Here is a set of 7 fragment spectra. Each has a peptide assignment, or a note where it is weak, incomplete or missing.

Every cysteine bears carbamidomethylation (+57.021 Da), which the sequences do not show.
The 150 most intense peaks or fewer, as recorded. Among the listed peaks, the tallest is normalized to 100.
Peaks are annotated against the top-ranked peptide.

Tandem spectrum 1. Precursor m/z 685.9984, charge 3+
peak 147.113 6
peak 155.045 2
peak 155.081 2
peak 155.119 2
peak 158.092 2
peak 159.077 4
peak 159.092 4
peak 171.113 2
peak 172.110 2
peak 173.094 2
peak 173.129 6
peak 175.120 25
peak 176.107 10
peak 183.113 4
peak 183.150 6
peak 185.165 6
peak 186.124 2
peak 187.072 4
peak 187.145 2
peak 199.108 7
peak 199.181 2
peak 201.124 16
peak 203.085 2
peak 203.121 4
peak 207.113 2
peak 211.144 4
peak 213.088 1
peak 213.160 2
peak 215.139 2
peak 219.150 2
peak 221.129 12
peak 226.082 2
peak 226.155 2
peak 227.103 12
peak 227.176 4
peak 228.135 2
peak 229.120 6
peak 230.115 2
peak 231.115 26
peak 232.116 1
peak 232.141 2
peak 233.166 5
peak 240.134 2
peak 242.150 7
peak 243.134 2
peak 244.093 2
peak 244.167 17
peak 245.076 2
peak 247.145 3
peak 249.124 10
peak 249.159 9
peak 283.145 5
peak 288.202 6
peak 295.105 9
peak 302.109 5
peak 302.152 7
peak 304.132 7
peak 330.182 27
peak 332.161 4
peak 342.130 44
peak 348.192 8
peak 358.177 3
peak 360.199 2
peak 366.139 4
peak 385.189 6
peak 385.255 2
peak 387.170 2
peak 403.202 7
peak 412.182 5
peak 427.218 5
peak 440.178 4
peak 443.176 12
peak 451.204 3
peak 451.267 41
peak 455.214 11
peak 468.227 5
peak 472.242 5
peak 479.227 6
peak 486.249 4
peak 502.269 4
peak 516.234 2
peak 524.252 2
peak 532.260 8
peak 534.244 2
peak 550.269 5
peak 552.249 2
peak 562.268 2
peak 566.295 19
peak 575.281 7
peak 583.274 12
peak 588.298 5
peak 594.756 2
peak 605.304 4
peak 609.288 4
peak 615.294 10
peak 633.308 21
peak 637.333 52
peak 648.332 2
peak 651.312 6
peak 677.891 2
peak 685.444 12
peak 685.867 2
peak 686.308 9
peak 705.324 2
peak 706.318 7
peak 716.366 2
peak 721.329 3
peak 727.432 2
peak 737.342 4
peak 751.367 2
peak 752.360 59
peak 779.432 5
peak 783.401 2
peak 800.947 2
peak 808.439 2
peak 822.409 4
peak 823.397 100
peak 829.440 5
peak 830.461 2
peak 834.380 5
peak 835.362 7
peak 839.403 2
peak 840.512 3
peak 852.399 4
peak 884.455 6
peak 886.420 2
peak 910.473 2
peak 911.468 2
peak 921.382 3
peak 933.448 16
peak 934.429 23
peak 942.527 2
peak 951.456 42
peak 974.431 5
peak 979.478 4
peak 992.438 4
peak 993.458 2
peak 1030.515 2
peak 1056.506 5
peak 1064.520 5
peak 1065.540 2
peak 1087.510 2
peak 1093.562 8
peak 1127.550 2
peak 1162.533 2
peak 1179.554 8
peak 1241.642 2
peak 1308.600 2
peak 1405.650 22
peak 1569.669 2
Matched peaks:
175.120  y1 +R
288.202  y2 +I
451.267  y3 +Y
566.295  y4 +D
637.333  y5 +A
752.360  y6 +N(+0.98)
823.397  y7 +A
951.456  y8 +Q
1179.554  y10 +DL
1308.600  y11 +E
1405.650  y12 +P
249.124  b2 +FT
348.192  b3 +V
479.227  b4 +M
550.269  b5 +A
651.312  b6 +T
992.438  b9 +PED
158.092  y1-NH3
403.202  y7-H2O^2+
933.448  y8-H2O
934.429  y8-NH3
524.252  y9-NH3^2+
1162.533  y10-NH3
231.115  b2-H2O
330.182  b3-H2O
532.260  b5-H2O
633.308  b6-H2O
974.431  b9-H2O
1087.510  b10-H2O
221.129  a2
155.081  int AT-H2O
159.077  int AN(+0.98)-CO
171.113  int TP-CO
173.094  int AT
173.129  int TV-CO
183.113  int TV-H2O
187.072  int AN(+0.98)
199.108  int TP
201.124  int TV
203.085  int MA
227.103  int PE
229.120  int DL
242.150  int LQ
245.076  int ED
302.152  int VMA
304.132  int MAT
342.130  int PED
443.176  int TPED
455.214  int PEDL
583.274  int PEDLQ
232.116  b2-H2O isotope
What it could be:
  FTVMATPEDLQAN(+0.98)ADYIR, 99%
Monoisotopic mass: 2054.9619 Da; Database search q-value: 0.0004; Organism: Sordaria macrospora

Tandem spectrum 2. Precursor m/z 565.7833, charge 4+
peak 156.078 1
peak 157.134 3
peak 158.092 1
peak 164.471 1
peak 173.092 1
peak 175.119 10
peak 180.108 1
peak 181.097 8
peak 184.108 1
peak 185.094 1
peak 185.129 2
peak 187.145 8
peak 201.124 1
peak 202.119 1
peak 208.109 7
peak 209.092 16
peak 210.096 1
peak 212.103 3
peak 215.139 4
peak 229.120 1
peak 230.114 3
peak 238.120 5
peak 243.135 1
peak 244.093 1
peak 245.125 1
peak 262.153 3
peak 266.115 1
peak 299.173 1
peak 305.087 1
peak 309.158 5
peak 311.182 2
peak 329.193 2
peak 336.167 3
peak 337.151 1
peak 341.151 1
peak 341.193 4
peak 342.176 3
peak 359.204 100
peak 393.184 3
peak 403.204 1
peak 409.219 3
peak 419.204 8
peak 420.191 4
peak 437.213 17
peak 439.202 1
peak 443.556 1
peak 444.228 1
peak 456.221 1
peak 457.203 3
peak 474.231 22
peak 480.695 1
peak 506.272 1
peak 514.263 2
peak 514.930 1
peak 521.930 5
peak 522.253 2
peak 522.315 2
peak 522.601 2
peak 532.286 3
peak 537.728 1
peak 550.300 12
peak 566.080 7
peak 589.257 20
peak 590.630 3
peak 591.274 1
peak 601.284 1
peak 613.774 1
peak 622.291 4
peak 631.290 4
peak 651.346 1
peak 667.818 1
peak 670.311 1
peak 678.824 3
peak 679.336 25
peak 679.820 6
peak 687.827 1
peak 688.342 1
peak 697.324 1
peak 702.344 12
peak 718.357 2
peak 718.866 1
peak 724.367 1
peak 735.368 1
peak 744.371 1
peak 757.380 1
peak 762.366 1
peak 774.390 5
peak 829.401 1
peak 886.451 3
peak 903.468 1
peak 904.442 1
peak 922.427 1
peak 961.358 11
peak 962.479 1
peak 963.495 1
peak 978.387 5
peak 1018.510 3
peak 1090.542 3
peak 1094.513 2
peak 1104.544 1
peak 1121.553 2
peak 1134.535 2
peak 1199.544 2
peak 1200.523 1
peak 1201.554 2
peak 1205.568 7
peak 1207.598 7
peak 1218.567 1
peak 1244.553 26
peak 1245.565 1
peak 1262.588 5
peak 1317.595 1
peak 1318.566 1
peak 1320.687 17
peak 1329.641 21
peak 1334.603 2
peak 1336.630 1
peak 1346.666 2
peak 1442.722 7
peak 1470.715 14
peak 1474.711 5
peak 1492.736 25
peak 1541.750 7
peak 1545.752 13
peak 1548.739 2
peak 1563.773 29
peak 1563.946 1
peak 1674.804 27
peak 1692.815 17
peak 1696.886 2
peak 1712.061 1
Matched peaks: -
What it could be: not identified

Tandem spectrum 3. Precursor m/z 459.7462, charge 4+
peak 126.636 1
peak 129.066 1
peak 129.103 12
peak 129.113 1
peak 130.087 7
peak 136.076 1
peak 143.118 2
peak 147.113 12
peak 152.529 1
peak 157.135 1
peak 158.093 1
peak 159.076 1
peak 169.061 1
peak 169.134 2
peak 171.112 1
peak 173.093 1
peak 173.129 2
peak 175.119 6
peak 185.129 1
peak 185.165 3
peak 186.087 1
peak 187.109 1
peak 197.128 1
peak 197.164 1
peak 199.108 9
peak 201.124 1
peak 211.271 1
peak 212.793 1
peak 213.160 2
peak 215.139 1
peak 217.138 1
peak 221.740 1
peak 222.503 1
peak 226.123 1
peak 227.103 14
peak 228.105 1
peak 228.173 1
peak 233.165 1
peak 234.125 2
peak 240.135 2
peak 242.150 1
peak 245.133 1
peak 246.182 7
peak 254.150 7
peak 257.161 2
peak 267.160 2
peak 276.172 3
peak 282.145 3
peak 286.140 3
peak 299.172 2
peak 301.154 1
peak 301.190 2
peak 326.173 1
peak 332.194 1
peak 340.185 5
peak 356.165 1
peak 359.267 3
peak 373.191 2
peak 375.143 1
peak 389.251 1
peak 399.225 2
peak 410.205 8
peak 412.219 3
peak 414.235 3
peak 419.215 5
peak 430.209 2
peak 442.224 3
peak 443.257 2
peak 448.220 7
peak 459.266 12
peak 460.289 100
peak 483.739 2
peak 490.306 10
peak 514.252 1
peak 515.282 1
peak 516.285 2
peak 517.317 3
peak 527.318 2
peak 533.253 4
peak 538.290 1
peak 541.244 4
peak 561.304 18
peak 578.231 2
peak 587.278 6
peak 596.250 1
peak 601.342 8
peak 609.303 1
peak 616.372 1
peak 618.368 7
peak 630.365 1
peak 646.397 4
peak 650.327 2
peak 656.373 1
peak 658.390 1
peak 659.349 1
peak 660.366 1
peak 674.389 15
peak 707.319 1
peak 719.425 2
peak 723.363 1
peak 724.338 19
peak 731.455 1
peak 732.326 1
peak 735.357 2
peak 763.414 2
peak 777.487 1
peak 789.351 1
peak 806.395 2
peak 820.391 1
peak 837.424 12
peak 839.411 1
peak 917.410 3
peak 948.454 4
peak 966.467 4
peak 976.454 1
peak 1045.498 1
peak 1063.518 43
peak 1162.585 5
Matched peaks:
147.113  y1 +K
332.194  y3 +GQ
587.278  y6 +D(-18.01)AS
724.338  y7 +H
837.424  y8 +L
419.215  y8^2+
966.467  y9 +E
483.739  y9^2+
1063.518  y10 +P
1162.585  y11 +V
276.172  b2 +FK
448.220  b4 +GD
561.304  b5 +I
674.389  b6 +I
129.103  y1-H2O
130.087  y1-NH3
257.161  y2-H2O
707.319  y7-NH3
820.391  y8-NH3
410.205  y8-H2O^2+
948.454  y9-H2O
1045.498  y10-H2O
158.093  b3-H2O^2+
430.209  b4-H2O
656.373  b6-H2O
646.397  a6
159.076  int AS
169.061  int D(-18.01)A
169.134  int VP-CO
185.165  int IV-CO
186.087  int GQ
197.128  int VP
199.108  int PE-CO
213.160  int IV
227.103  int PE
286.140  int GDI
326.173  int VPE
340.185  int PEL
399.225  int GDII
414.235  int KGDI
228.105  int PE isotope
What it could be:
  FKGDIIVPELHD(-18.01)ASGQK, 75%
  FKGDIIVPELHDAS(-18.01)GQK, 10%
The peaks do not settle the modification site.
Organism: Sordaria macrospora

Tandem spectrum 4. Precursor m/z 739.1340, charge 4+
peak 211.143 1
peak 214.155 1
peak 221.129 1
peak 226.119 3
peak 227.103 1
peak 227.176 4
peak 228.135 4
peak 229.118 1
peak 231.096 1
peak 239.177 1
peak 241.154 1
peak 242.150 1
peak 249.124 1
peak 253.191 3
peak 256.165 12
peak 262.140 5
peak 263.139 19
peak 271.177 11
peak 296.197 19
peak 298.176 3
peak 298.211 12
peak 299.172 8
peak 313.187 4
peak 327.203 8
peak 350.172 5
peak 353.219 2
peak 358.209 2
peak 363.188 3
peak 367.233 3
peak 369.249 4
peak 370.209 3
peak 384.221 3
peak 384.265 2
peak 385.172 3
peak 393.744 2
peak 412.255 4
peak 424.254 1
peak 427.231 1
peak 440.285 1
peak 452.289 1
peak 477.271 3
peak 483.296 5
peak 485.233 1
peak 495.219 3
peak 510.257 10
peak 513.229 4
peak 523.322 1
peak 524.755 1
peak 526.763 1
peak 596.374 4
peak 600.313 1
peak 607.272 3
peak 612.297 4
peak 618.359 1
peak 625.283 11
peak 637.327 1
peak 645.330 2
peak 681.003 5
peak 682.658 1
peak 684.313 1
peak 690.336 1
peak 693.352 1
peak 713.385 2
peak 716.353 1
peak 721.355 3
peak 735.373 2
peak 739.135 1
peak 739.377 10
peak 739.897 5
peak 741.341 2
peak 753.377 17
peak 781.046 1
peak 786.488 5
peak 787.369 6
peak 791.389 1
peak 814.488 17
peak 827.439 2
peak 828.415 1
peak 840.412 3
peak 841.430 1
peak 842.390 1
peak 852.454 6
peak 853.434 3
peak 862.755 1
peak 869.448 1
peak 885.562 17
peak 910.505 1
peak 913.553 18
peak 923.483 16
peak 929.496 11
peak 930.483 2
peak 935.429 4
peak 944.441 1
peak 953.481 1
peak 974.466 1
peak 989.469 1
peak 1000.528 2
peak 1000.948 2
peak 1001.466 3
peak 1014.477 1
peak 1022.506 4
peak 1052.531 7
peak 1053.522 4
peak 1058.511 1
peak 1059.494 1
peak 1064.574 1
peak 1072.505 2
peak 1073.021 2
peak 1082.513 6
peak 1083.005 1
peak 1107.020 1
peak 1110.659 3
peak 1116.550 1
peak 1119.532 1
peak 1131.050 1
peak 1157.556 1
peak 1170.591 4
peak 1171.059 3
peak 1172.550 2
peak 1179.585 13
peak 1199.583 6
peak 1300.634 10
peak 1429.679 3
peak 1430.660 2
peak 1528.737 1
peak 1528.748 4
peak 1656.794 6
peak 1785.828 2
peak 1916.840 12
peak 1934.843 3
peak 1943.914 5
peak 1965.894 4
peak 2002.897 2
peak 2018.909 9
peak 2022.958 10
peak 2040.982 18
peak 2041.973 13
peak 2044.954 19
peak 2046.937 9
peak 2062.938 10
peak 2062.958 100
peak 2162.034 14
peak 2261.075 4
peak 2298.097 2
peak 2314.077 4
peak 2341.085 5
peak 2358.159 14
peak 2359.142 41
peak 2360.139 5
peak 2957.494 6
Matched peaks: -
What it could be: no peptide assigned

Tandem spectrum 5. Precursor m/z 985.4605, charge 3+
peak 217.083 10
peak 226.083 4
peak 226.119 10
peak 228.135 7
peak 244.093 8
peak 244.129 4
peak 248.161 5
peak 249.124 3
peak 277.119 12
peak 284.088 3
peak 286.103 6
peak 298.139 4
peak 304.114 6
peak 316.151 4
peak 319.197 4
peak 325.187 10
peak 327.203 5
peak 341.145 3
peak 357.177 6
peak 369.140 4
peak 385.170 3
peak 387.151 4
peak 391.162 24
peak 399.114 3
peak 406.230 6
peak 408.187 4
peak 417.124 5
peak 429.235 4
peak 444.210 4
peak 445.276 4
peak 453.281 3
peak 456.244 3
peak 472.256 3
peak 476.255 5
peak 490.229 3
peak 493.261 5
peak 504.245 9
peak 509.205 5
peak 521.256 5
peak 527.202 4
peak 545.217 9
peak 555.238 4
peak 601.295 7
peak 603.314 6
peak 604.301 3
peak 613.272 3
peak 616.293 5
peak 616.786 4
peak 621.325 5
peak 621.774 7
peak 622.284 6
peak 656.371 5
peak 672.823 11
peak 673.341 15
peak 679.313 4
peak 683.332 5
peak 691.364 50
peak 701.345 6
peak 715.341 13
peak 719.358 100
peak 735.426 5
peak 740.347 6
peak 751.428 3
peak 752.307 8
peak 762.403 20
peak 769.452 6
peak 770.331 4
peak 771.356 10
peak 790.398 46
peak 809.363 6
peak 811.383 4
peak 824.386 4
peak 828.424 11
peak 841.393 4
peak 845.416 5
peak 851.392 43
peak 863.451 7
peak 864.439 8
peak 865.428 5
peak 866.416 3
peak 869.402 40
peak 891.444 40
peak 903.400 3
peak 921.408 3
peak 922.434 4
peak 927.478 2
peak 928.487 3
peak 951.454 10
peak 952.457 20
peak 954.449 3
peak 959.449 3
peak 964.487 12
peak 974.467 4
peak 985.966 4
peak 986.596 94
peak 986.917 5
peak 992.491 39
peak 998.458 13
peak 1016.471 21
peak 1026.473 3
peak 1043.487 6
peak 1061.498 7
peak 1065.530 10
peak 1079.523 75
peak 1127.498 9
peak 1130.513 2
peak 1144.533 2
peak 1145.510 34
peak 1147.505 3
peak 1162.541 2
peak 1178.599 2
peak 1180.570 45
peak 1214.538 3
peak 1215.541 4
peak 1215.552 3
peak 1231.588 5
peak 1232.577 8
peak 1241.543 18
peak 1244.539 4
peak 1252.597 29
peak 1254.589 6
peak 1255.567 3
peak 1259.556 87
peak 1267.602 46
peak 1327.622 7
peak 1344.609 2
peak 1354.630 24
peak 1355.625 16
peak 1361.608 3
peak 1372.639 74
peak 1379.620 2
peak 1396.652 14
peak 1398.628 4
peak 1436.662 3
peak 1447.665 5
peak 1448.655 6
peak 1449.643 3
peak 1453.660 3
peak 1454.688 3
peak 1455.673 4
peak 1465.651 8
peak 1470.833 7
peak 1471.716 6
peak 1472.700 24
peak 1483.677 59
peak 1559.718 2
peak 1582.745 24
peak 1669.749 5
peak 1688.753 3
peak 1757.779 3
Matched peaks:
248.161  y2 +TK
319.197  y3 +A
406.230  y4 +S
521.256  y5 +S(+27.99)
719.358  y7 +PT
790.398  y8 +A
891.444  y9 +T
992.491  y10 +T
1079.523  y11 +S
1180.570  y12 +T
1267.602  y13 +S
1396.652  y14 +E
1483.677  y15 +S
1582.745  y16 +V
1043.487  y20^2+
417.124  b4
545.217  b5 +K
770.331  b7 +PQ
869.402  b8 +V
1016.471  b9 +F
1145.510  b10 +E
1259.556  b11 +N
1372.639  b12 +I
1471.716  b13 +V
604.301  y6-H2O
701.345  y7-H2O
1379.620  y14-NH3
284.088  b3-H2O
399.114  b4-H2O
851.392  b8-H2O
998.458  b9-H2O
1127.498  b10-H2O
1241.543  b11-H2O
621.774  b11-NH3^2+
1354.630  b12-H2O
1454.688  b13-NH3
771.356  b14-NH3^2+
1757.779  b16-NH3
217.083  int SE
226.083  int EN-H2O
226.119  int PQ
228.135  int QV
244.093  int EN
244.129  int DK
249.124  int FE-CO
277.119  int FE
286.103  int SES-H2O
298.139  int VSE-H2O
304.114  int SES
316.151  int VSE
325.187  int PQV
327.203  int NIV
357.177  int ENI
385.170  int APTS(+27.99)
391.162  int FEN
429.235  int IVSE
453.281  int KPQV
456.244  int ENIV
472.256  int PQVF
490.229  int VFEN
504.245  int QVFE
601.295  int PQVFE
715.341  int PQVFEN
1355.625  b12-H2O isotope
What it could be:
  EGDDKPQVFENIVSESTSTTAPTS(+27.99)SATK, 50%
  EGDDKPQVFENIVSESTSTTAPT(+27.99)SSATK, 25%
  EGDDKPQVFENIVSESTSTT(+27.99)APTSSATK, 5%
The peaks do not settle the modification site.
Organism: Sordaria macrospora

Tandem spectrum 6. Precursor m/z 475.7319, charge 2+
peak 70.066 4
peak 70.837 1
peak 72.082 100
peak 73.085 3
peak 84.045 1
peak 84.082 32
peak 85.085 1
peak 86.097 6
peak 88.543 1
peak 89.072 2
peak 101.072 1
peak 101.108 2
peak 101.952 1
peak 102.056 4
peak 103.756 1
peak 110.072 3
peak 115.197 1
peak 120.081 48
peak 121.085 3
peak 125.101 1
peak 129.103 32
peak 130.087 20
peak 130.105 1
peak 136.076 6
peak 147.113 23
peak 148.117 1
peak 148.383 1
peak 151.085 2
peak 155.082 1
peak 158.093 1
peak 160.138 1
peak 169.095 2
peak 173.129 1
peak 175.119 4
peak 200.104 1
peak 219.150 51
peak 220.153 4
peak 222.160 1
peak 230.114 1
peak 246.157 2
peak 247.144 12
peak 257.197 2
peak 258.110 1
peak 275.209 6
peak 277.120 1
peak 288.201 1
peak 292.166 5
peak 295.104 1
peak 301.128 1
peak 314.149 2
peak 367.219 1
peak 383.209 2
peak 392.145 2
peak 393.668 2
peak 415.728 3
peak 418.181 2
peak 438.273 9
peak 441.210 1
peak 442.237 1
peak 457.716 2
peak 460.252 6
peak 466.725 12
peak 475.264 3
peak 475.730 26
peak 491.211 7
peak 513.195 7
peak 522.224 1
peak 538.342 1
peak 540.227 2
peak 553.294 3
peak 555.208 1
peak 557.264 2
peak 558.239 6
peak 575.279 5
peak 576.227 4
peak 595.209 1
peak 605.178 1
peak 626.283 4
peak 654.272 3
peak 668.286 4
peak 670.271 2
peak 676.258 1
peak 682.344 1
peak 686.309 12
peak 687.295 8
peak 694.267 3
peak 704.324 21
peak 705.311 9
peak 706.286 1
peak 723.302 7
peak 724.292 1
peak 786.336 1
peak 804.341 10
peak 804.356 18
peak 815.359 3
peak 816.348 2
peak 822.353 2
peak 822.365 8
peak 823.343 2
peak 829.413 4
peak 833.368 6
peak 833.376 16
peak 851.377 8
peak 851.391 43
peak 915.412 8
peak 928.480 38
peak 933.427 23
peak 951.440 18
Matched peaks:
147.113  y1 +K
275.209  y2 +K
438.273  y3 +Y
575.279  y4 +D(+21.98)
704.324  y5 +E
851.391  y6 +F
247.144  b2 +VF
513.195  b4 +ED(+21.98)
676.258  b5 +Y
804.356  b6 +K
129.103  y1-H2O
130.087  y1-NH3
257.197  y2-H2O
686.309  y5-H2O
687.295  y5-NH3
833.376  y6-H2O
219.150  a2
466.725  p-H2O^2+
277.120  int FE
292.166  int YK
72.082  imm(V)
84.045  imm(E-H2O)
84.082  imm(K-NH3)
101.108  imm(K)
102.056  imm(E)
120.081  imm(F)
136.076  imm(Y)
73.085  imm(V) isotope
85.085  imm(K-NH3) isotope
121.085  imm(F) isotope
130.105  y1-H2O isotope
148.117  y1 isotope
220.153  a2 isotope
What it could be:
  VFEDYKK, carrying a sodium ion in place of a proton (+21.982 Da) at an undetermined site, 90%
Organism: Sordaria macrospora

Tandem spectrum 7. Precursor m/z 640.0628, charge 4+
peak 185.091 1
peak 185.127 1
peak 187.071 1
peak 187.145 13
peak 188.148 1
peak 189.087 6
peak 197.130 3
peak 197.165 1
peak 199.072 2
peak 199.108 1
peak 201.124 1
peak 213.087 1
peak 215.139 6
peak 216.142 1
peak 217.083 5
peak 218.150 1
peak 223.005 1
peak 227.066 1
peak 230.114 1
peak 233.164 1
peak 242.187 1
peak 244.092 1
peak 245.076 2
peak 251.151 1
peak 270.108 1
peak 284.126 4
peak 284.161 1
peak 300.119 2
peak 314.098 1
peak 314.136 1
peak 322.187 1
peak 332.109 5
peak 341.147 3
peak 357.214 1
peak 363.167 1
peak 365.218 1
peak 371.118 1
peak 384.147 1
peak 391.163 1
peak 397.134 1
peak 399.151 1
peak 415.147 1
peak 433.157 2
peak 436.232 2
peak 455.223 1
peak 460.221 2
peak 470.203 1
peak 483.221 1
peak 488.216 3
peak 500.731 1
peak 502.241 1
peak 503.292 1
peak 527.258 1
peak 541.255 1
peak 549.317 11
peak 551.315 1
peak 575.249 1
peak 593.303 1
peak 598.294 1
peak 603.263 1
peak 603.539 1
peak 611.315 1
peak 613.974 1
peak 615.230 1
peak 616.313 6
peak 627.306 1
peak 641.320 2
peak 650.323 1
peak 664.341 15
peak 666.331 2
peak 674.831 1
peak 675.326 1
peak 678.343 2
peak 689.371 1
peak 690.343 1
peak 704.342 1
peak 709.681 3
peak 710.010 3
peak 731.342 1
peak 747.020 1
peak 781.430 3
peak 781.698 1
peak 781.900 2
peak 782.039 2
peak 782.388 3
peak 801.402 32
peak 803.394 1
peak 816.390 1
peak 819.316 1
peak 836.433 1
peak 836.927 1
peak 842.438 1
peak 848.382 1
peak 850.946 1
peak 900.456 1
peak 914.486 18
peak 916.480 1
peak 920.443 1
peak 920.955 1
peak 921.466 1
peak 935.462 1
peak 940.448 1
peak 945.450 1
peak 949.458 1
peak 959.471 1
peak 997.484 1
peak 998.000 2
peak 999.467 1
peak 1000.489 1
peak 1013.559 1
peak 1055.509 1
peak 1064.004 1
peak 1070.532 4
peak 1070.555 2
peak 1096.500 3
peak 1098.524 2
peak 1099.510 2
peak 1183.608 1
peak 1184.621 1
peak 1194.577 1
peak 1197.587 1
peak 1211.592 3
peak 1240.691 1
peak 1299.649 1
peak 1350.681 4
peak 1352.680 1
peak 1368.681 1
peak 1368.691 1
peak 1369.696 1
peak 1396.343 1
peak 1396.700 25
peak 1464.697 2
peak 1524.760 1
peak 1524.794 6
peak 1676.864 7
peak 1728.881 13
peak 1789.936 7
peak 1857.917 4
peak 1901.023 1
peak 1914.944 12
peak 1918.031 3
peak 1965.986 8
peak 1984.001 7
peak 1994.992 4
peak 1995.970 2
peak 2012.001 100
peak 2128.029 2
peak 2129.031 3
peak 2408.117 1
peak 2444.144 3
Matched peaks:
322.187  y2 +FR
436.232  y3 +N
549.317  y4 +L
664.341  y5 +D
801.402  y6 +H
914.486  y7 +L
1013.559  y8 +V
1299.649  y11 +S(+27.99)NG
650.323  y11^2+
1396.700  y12 +P
1524.794  y13 +K
836.433  y14^2+ +F
1728.881  y15 +G
1857.917  y16 +E
1914.944  y17 +G
2012.001  y18 +P
709.681  y19^3+ +D
781.698  y21^3+ +SE
2444.144  y22 +T
215.139  b2 +IT
690.343  y12-NH3^2+
949.458  y17-NH3^2+
1994.992  y18-NH3
998.000  y18-NH3^2+
1055.509  y19-NH3^2+
197.130  b2-H2O
284.161  b3-H2O
187.145  a2
185.091  int DP-CO
187.071  int GE
189.087  int TS
199.072  int SE-H2O
213.087  int DP
217.083  int SE
227.066  int ED-H2O
244.092  int GEG
245.076  int ED
251.151  int LH
270.108  int DPG
284.126  int PGE
314.098  int SED-H2O
332.109  int SED
341.147  int PGEG
391.163  int GEGF
399.151  int EDPG
433.157  int TSED
455.223  int KPS(+27.99)N
483.221  int PS(+27.99)NGV
488.216  int PGEGF
616.313  int PGEGFK
188.148  a2 isotope
216.142  b2 isotope
710.010  y19^3+ isotope
782.039  y21^3+ isotope
836.927  y14^2+ isotope
What it could be:
  ITSEDPGEGFKPS(+27.99)NGVLHDLNFR, 80%

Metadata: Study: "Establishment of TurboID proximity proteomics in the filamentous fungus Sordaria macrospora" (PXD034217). The material is from Sordaria macrospora. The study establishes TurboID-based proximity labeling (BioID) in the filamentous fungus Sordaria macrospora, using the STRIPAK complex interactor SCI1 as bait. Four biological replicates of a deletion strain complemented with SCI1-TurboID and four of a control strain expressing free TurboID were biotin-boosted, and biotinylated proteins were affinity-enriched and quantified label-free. The peptides result from digestion with trypsin. For these measurements the instrument was Q Exactive HF. Multiply charged fragments may be listed at their singly charged m/z, since the data were charge-deconvoluted.